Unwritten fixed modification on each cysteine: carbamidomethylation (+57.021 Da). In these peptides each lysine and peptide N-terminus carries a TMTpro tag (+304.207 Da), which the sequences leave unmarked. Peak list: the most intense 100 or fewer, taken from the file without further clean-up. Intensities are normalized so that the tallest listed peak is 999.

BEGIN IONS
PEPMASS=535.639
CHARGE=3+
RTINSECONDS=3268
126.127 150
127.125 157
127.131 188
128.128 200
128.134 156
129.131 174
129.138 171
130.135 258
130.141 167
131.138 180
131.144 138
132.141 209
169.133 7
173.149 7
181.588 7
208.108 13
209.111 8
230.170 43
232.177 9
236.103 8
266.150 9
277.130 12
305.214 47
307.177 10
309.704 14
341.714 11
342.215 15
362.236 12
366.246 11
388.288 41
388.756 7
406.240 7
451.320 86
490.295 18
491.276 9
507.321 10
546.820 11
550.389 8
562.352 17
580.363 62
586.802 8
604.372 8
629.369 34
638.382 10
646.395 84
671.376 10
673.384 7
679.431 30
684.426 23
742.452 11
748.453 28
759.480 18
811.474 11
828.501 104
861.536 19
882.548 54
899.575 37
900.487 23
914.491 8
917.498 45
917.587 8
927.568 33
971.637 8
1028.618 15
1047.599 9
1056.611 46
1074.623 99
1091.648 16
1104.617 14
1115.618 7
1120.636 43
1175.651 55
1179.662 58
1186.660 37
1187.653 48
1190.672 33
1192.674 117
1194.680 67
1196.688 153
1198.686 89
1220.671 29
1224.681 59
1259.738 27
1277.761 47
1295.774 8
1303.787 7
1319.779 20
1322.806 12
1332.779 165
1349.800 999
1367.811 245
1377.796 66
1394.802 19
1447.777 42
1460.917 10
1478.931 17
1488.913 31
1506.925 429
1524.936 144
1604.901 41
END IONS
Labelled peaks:
| m/z | ion |
|---|---|
| 451.320 | y1 +K |
| 580.363 | y2 +E |
| 679.431 | y3 +V |
| 1115.618 | y6 +RLS[Phospho] |
| 362.236 | b1 +G |
| 490.295 | b2 +Q |
| 646.395 | b3 +R |
| 759.480 | b4 +L |
| 562.352 | y2-H2O |
| 748.453 | y4-H3PO4 |
| 861.536 | y5-H3PO4 |
| 629.369 | b3-NH3 |
| 742.452 | b4-NH3 |
| 828.501 | b5-H3PO4 |
| 927.568 | b6-H3PO4 |
| 1056.611 | b7-H3PO4 |
| 1604.901 | parent |
| 305.214 | intact tag |
| 126.127 | reporter ion |
| 127.125 | reporter ion |
| 127.131 | reporter ion |
| 128.128 | reporter ion |
| 128.134 | reporter ion |
| 129.131 | reporter ion |
| 129.138 | reporter ion |
| 130.135 | reporter ion |
| 130.141 | reporter ion |
| 131.138 | reporter ion |
| 131.144 | reporter ion |
| 132.141 | reporter ion |
Candidates, best first:
- GQRLS[Phospho]VEK - 0.90
Modifications: phosphorylation on S5
Chemical formula: C54[13C]14H120N15[15N]4O22P
Calculated mass: 1603.8944 Da
Share of listed intensity explained: 43%
Backbone bonds with an ion: 7 of 7
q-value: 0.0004
Species: Mus musculus

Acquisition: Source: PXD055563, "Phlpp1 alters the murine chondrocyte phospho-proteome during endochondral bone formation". Organism(s): Mus musculus. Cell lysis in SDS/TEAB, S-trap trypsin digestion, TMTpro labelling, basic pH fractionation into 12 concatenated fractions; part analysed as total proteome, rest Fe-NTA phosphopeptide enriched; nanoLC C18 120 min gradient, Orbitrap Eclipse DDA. Recorded for this sample: material: chondrocytes; extract: phosphopeptide enriched (Fe-NTA); fraction: 10. Protein digestion was performed with trypsin.